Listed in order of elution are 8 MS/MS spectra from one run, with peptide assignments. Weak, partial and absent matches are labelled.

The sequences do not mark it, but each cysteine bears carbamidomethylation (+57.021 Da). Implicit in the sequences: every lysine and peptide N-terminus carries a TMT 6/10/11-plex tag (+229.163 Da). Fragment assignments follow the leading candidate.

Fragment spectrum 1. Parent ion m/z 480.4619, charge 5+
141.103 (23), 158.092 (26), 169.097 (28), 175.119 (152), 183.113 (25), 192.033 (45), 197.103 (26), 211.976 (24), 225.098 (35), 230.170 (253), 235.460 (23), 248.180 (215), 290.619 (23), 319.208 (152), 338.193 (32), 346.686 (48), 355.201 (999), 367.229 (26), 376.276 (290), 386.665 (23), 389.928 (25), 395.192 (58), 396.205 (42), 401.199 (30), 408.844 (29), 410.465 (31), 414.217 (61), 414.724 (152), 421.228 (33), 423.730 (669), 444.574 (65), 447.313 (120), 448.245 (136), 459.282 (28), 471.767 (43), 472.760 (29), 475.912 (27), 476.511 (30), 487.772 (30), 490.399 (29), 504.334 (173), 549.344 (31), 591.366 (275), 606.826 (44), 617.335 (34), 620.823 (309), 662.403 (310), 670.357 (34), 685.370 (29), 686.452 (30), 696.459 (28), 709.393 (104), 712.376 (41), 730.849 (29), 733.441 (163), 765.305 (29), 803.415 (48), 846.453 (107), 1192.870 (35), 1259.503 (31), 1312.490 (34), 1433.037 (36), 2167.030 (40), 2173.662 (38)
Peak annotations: [(376.28, "y1 +K"), (447.31, "y2 +A"), (504.33, "y3 +G"), (591.37, "y4 +S"), (662.40, "y5 +A"), (733.44, "y6 +A"), (367.23, "b1 +H"), (709.39, "b4 +RAD"), (355.20, "b4²⁺"), (846.45, "b5 +H"), (423.73, "b5²⁺"), (620.82, "b9²⁺"), (414.22, "b9³⁺"), (670.36, "b10²⁺ +V"), (346.69, "b4-NH3²⁺"), (414.72, "b5-H2O²⁺"), (141.10, "int. PA-CO"), (169.10, "int. PA"), (197.10, "int. SH-CO"), (225.10, "int. SH"), (395.19, "int. PPAE"), (230.17, "intact tag")]
Top candidate: HRADHPPAEVTSHAASGAK with an M+1 precursor (0.99)
Matched intensity: 69%

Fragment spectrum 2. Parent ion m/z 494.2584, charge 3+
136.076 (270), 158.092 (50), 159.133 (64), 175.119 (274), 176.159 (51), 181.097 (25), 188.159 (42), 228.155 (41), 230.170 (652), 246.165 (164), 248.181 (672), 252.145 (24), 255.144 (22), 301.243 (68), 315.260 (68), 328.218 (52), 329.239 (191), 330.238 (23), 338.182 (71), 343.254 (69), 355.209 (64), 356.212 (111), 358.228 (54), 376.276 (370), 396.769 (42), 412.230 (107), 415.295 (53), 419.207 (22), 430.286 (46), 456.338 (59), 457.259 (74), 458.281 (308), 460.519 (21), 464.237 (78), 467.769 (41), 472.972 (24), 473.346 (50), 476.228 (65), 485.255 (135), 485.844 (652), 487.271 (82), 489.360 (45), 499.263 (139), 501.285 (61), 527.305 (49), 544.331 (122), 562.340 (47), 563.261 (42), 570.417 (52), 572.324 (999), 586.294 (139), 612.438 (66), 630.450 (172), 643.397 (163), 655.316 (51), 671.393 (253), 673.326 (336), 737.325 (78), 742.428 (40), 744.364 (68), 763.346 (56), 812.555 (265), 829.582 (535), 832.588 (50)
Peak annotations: [(175.12, "y1 +R"), (419.21, "y3 +PM(ox)"), (476.23, "y4 +G"), (563.26, "y5 +S"), (737.33, "y7 +SS"), (329.24, "b1 +V"), (458.28, "b2 +E"), (572.32, "b3 +N"), (671.39, "b4 +V"), (742.43, "b5 +A"), (158.09, "y1-NH3"), (355.21, "y3-CH4SO"), (412.23, "y4-CH4SO"), (499.26, "y5-CH4SO"), (586.29, "y6-CH4SO"), (673.33, "y7-CH4SO"), (744.36, "y8-CH4SO"), (301.24, "a1"), (430.29, "a2"), (544.33, "a3"), (643.40, "a4"), (230.17, "intact tag")]
Top candidate: VENVASSSGPM(ox)R with an M+2 precursor (0.80); alternatively VENVASSSGP(ox)MR with an M+2 precursor (0.15)
Positional isomers that this scan does not fully resolve.

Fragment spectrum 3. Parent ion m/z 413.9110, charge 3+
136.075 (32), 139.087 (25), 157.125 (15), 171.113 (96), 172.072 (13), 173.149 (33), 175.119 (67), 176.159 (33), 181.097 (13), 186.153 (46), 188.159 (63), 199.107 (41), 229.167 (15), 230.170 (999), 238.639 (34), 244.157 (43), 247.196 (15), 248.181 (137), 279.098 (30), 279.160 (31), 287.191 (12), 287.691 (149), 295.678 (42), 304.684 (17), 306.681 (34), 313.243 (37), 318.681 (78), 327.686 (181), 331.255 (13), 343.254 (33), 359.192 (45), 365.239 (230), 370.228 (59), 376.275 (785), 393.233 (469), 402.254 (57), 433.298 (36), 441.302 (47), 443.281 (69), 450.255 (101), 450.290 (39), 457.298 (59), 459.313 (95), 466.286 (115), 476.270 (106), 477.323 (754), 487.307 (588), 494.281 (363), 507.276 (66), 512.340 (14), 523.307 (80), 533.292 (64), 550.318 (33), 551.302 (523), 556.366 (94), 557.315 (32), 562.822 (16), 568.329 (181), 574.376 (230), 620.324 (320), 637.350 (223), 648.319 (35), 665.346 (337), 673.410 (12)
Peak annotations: [(376.28, "y1 +K"), (477.32, "y2 +T"), (574.38, "y3 +P"), (287.69, "y3²⁺"), (393.23, "b1 +Y"), (494.28, "b2 +T"), (551.30, "b3 +G"), (665.35, "b4 +N"), (459.31, "y2-H2O"), (556.37, "y3-H2O"), (476.27, "b2-H2O"), (533.29, "b3-H2O"), (648.32, "b4-NH3"), (365.24, "a1"), (466.29, "a2"), (523.31, "a3"), (637.35, "a4"), (171.11, "int. PT-CO"), (172.07, "int. GN"), (181.10, "int. PT-H2O"), (199.11, "int. PT"), (136.08, "imm Y"), (230.17, "intact tag")]
Top candidate: YTGNPTK with an M+1 precursor (0.99)
Matched intensity: 68%

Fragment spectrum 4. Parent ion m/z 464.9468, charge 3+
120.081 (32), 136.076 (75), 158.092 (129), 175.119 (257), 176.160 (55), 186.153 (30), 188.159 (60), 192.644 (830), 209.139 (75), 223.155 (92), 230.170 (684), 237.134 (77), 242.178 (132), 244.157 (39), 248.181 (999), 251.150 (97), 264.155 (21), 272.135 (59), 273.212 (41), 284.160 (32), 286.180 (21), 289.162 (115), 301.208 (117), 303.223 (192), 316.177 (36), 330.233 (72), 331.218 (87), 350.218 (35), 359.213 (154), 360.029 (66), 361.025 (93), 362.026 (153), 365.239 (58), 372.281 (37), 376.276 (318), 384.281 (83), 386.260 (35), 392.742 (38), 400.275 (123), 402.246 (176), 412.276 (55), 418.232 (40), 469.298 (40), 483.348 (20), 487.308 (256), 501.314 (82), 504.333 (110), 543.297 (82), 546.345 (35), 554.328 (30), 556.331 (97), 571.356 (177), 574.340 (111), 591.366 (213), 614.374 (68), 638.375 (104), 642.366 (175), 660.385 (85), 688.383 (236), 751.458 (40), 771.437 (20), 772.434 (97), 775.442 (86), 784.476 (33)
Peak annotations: [(376.28, "y1 +K"), (504.33, "y2 +Q"), (591.37, "y3 +S"), (301.21, "b1 +A"), (400.28, "b2 +V"), (487.31, "b3 +S"), (574.34, "b4 +S"), (688.38, "b5 +N"), (244.16, "y2-NH3²⁺"), (469.30, "b3-H2O"), (556.33, "b4-H2O"), (273.21, "a1"), (372.28, "a2"), (546.35, "a4"), (660.39, "a5"), (230.17, "intact tag")]
Top candidate: AVSSNISQK with an M+1 precursor (0.99)
Matched intensity: 31%

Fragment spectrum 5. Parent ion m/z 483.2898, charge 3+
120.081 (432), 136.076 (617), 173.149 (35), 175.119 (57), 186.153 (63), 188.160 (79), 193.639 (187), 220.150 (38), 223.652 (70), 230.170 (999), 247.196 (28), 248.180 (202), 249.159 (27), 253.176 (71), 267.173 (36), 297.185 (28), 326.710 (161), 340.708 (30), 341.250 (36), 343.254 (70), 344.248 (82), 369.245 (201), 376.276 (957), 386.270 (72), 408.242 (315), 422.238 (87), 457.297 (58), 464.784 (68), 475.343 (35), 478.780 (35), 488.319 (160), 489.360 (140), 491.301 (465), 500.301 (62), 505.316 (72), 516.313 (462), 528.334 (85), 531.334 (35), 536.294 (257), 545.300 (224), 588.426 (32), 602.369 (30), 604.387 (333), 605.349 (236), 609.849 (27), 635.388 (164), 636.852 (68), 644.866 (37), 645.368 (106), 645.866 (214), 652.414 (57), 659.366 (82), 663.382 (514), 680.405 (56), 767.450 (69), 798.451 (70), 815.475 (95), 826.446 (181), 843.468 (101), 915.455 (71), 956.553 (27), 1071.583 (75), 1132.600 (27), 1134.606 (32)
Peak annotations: [(376.28, "y1 +K"), (491.30, "y2 +D"), (604.39, "y3 +L"), (767.45, "y4 +Y"), (386.27, "b1 +R"), (193.64, "b1²⁺"), (267.17, "b2²⁺ +F"), (680.41, "b3 +F"), (340.71, "b3²⁺"), (843.47, "b4 +Y"), (422.24, "b4²⁺"), (956.55, "b5 +L"), (478.78, "b5²⁺"), (1071.58, "b6 +D"), (536.29, "b6²⁺"), (516.31, "b2-NH3"), (663.38, "b3-NH3"), (826.45, "b4-NH3"), (652.41, "a3"), (815.48, "a4"), (120.08, "imm F"), (136.08, "imm Y"), (230.17, "intact tag")]
Top candidate: RFFYLDK with an M+1 precursor (0.99)
Matched intensity: 62%

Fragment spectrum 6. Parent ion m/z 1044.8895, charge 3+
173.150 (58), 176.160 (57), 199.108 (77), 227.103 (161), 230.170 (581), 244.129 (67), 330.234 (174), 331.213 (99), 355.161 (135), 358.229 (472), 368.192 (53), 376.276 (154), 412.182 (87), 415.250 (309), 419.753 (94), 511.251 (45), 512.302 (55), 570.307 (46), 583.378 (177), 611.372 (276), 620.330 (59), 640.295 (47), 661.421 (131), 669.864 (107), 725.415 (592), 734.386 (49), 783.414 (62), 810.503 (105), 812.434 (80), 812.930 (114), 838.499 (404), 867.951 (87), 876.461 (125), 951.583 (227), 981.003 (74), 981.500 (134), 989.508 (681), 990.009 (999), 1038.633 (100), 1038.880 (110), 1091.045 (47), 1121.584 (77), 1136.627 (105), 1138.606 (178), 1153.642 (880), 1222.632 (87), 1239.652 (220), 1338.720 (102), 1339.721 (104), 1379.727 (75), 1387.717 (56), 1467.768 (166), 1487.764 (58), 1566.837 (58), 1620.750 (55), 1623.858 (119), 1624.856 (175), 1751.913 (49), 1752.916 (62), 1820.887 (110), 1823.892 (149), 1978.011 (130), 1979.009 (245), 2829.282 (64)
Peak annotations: [(376.28, "y1 +K"), (661.42, "y3 +RE"), (331.21, "y3²⁺"), (1138.61, "y7"), (1239.65, "y8 +T"), (620.33, "y8²⁺"), (1338.72, "y9 +V"), (669.86, "y9²⁺"), (1467.77, "y10 +E"), (734.39, "y10²⁺"), (1566.84, "y11 +V"), (1623.86, "y12 +G"), (812.43, "y12²⁺"), (1751.91, "y13 +Q"), (876.46, "y13²⁺"), (1978.01, "y15 +PE"), (989.51, "y15²⁺"), (358.23, "b1 +Q"), (415.25, "b2 +G"), (512.30, "b3 +P"), (611.37, "b4 +V"), (725.42, "b5 +N"), (838.50, "b6 +L"), (951.58, "b7 +L"), (1153.64, "b9 +SD"), (1379.73, "b11 +PE"), (1121.58, "y7-NH3"), (1222.63, "y8-NH3"), (867.95, "y13-NH3²⁺"), (981.00, "y15-NH3²⁺"), (330.23, "a1"), (583.38, "a4"), (810.50, "a6"), (199.11, "int. PE-CO"), (227.10, "int. PE"), (355.16, "int. PEQ"), (368.19, "int. GPVN"), (412.18, "int. PEQG"), (511.25, "int. PEQGV"), (640.30, "int. PEQGVE"), (230.17, "intact tag"), (812.93, "y12²⁺ iso1"), (981.50, "y15-NH3²⁺ iso1"), (990.01, "y15²⁺ iso1"), (1339.72, "y9 iso1"), (1624.86, "y12 iso1"), (1752.92, "y13 iso1"), (1979.01, "y15 iso1")]
Top candidate: QGPVNLLSDPEQGVEVTGQYEREK with an M+2 precursor (0.99)
Matched intensity: 89%

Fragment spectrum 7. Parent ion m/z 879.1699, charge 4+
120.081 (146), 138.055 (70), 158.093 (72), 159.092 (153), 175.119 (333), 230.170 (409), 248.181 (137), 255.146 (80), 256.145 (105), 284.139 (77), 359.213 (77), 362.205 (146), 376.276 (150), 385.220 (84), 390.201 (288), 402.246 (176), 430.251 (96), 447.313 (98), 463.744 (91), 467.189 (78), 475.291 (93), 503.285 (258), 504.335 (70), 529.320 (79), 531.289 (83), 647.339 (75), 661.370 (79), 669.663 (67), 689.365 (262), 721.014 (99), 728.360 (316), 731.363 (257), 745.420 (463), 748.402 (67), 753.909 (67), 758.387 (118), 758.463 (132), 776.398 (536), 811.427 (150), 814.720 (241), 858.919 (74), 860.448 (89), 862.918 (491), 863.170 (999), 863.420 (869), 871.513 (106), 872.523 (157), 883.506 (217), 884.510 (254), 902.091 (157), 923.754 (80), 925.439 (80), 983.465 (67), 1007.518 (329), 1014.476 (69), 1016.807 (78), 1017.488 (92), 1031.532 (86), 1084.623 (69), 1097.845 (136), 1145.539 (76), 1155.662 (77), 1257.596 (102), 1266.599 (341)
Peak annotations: [(175.12, "y1 +R"), (402.25, "y3 +NL"), (531.29, "y4 +E"), (745.42, "y6 +TL"), (860.45, "y7 +D"), (1007.52, "y8 +F"), (1266.60, "y11 +SGD"), (925.44, "y17²⁺"), (731.36, "y20³⁺ +VSR"), (390.20, "b1 +C"), (503.29, "b2 +L"), (689.37, "b3 +W"), (776.40, "b4 +S"), (158.09, "y1-NH3"), (385.22, "y3-NH3"), (1145.54, "y21-NH3²⁺"), (758.39, "b4-H2O"), (1257.60, "b8-CH4SO"), (362.21, "a1"), (475.29, "a2"), (661.37, "a3"), (748.40, "a4"), (862.92, "precursor-CH4SO⁴⁺"), (120.08, "imm F"), (159.09, "imm W"), (230.17, "intact tag"), (863.17, "precursor-CH4SO⁴⁺ iso1"), (863.42, "precursor-CH4SO⁴⁺ iso2")]
Top candidate: CLWSPWM(ox)DVSRPGRGTDSGDFDTLENLR with an M+1 precursor (0.60); alternatively CLWSPWMDVSRP(ox)GRGTDSGDFDTLENLR with an M+1 precursor (0.10); alternatively CLWSP(ox)WMDVSRPGRGTDSGDFDTLENLR with an M+1 precursor (0.10)
Positional isomers that this scan does not fully resolve.

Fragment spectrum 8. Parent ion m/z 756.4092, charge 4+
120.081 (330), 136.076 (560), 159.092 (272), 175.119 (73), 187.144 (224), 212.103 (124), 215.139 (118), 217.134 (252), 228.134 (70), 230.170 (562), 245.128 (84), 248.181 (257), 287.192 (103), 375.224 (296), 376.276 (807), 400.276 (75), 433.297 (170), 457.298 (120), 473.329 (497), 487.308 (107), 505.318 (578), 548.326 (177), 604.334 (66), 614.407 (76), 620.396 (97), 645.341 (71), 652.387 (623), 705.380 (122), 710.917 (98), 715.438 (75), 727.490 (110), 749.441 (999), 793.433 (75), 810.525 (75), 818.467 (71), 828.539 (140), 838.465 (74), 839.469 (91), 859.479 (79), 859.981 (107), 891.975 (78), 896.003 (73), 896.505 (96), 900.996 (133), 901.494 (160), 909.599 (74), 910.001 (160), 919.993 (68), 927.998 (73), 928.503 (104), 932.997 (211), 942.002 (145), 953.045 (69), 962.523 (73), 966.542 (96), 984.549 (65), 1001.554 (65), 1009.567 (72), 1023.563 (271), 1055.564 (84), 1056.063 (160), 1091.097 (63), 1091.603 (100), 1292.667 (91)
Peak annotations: [(376.28, "y1 +K"), (505.32, "y2 +E"), (652.39, "y3 +F"), (749.44, "y4 +P"), (375.22, "y4²⁺"), (287.19, "b1 +G"), (400.28, "b2 +L"), (457.30, "b3 +G"), (604.33, "b4 +M(ox)"), (705.38, "b5 +T"), (818.47, "b6 +L"), (942.00, "b15²⁺"), (1055.56, "b17²⁺ +IN"), (487.31, "y2-H2O"), (933.00, "b15-H2O²⁺"), (187.14, "int. TL-CO"), (215.14, "int. TL"), (217.13, "int. PF-CO"), (228.13, "int. IN"), (245.13, "int. PF"), (120.08, "imm F"), (136.08, "imm Y"), (230.17, "intact tag"), (1056.06, "b17²⁺ iso1")]
Top candidate: GLGM(ox)TLSYLFREPATINYPFEK with an M+1 precursor (0.95)
Matched intensity: 59%

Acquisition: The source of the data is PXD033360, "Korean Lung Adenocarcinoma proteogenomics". Taxon: Homo sapiens. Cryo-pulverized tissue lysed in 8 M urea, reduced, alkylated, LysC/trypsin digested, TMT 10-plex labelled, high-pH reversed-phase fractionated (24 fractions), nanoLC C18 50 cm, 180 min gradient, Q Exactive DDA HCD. enzyme=trypsin. The measurements used Q Exactive as the mass spectrometer and HCD for fragmentation.